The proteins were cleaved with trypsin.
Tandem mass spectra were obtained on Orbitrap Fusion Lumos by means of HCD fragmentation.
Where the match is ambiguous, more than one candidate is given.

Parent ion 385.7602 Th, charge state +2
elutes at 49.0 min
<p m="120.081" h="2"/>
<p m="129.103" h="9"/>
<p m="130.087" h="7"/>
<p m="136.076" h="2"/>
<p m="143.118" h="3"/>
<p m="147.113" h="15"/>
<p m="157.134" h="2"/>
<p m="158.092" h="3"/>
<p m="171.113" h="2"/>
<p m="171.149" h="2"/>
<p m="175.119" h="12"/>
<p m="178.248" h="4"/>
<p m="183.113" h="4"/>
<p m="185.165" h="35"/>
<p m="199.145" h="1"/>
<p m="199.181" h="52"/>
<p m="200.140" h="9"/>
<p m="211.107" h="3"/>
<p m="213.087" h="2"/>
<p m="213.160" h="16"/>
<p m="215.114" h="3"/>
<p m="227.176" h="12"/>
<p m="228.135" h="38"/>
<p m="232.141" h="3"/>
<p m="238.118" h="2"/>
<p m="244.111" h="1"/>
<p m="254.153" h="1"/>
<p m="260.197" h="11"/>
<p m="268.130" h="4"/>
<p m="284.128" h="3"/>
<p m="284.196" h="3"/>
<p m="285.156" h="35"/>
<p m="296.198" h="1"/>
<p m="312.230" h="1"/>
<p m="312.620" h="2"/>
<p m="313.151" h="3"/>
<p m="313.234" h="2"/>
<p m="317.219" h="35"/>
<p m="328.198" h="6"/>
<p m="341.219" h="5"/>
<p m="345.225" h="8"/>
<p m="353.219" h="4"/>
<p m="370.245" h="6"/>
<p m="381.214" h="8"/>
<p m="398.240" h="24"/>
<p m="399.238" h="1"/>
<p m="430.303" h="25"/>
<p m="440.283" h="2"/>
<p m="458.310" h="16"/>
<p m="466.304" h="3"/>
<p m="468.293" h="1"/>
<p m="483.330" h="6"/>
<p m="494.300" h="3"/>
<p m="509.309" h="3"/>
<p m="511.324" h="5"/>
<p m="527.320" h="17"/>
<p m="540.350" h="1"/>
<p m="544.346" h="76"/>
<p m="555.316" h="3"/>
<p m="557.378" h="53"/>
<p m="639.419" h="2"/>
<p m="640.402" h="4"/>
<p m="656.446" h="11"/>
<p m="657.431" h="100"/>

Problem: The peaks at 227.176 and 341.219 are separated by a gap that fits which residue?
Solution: gap=114.043; residue=asparagine (N); residue mass=114.043

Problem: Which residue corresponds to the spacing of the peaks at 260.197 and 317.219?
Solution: The two peaks differ by 57.022; this matches glycine (G), residue mass 57.021.

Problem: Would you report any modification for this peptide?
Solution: No, there is none to report.

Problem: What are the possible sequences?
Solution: ILNLGIK
Confidence: high, 98%

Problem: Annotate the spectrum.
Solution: 129.103 = y1-H2O+ | 130.087 = y1-NH3+ | 143.118 = int. LG-CO | 147.113 = y1+ | 171.113 = int. LG | 199.181 = a2+ | 200.140 = int. LN-CO | 227.176 = b2+ | 228.135 = int. LN | 260.197 = y2+ | 284.196 = int. LGI | 285.156 = int. NLG | 317.219 = y3+ | 341.219 = b3+ | 398.240 = int. LNLG | 430.303 = y4+ | 483.330 = a5+ | 494.300 = b5-NH3+ | 511.324 = b5+ | 527.320 = y5-NH3+ | 544.346 = y5+ | 640.402 = y6-NH3+ | 657.431 = y6+

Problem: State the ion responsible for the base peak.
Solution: Peak at m/z 657.431, assigned y6+: the last 6 residues (LNLGIK), charge 1+.

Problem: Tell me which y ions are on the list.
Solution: y1, y2, y3, y4, y5 and y6.

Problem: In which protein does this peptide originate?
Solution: 4Fe-4S ferredoxin, iron-sulfur binding protein (Moth_1194, Q2RJ81), residues 316 to 322 (not unique: other genes encoding it, 3).